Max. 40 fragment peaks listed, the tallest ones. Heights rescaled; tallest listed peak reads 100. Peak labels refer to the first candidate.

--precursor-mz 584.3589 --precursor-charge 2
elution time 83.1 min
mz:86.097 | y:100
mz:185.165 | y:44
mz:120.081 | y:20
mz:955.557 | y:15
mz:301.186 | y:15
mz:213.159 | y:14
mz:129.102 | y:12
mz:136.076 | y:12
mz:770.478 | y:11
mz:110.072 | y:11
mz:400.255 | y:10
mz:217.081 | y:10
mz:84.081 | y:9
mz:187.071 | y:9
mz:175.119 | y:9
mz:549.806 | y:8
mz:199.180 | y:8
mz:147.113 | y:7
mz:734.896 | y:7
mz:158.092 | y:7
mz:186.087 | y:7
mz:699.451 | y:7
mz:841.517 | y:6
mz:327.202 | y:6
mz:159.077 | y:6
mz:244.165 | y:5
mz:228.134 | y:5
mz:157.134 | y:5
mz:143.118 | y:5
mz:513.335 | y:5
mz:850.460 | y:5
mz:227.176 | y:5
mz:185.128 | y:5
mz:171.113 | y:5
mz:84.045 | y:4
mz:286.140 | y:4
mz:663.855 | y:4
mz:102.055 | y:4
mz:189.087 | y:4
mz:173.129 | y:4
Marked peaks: 147.113 (y1+), 244.165 (y2+), 301.186 (y3+), 400.255 (y4+), 513.335 (y5+), 770.478 (y8+), 841.517 (y9+), 955.557 (y10+), 213.159 (b2+), 327.202 (b3+), 129.102 (y1-H2O+), 185.165 (a2+), 158.092 (NA-CO internal), 159.077 (AS internal), 186.087 (NA internal), 228.134 (IN internal), 84.081 (Imm-K-NH3), 86.097 (Imm-L/I)
Possible identities:
- VINAASVIVGPK (prob. 0.99)
Error: +0.8 ppm | Share of listed intensity explained: 65% | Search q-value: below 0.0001 | Measured neutral mass: 1166.703 Da | Order not fixed by the main ion series: V1-I2, A5-V7

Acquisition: The sample originates from Glycine max. Leaf protein extracted with a plant total protein kit after methanol/acetone washes, tryptic digestion, shotgun LC-MS/MS on Orbitrap, Mascot search against soybean RefSeq. The sample: material: leaf; setting: growth chamber, vermiculite; time: 28 days after planting. Enzyme used for proteolysis: trypsin. These spectra were measured on Q Exactive HF.